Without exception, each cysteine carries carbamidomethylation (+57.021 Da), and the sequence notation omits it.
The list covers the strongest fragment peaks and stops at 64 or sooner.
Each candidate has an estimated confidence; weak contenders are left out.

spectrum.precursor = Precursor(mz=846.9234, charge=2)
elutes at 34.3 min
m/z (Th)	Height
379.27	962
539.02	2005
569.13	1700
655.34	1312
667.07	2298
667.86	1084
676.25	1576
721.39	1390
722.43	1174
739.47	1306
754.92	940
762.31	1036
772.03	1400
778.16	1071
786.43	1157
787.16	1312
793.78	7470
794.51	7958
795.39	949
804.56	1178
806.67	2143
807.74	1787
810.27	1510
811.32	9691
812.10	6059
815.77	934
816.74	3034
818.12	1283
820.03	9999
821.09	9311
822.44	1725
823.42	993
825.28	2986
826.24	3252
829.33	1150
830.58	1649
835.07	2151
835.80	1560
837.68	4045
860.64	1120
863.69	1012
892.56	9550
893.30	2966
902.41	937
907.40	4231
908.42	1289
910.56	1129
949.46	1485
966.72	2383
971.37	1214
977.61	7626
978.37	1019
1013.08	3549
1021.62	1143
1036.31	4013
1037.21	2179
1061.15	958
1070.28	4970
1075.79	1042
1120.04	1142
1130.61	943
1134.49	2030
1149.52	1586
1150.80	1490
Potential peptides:
1) VAGMGGAIEGGAETLFGR, 0.90
Theoretical neutral mass: 1691.8301 Da; Mass error: +1.3 ppm; Intensity explained: 14%; Cleavages seen: 5 of 17; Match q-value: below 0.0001; Observed mass: 1691.832 Da
Peak labels:
379.27 → y3
907.40 → y9
1036.31 → y10
1149.52 → y11
786.43 → b9
971.37 → b12
825.28 → b10-H2O
837.68 → precursor-H2O^2+
908.42 → y9 13C
1037.21 → y10 13C

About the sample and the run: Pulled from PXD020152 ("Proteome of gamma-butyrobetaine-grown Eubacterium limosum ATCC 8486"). Material from Eubacterium limosum was analysed. The sample: strain: ATCC 8486; genome: CP019962.1; material: cells; treatment: gamma-butyrobetaine as growth substrate; dose: 50 mM; medium: defined anaerobic low salt medium. The peptides result from digestion with trypsin. Instrument of acquisition: Orbitrap Fusion. Fragment tolerance: 0.5 m/z.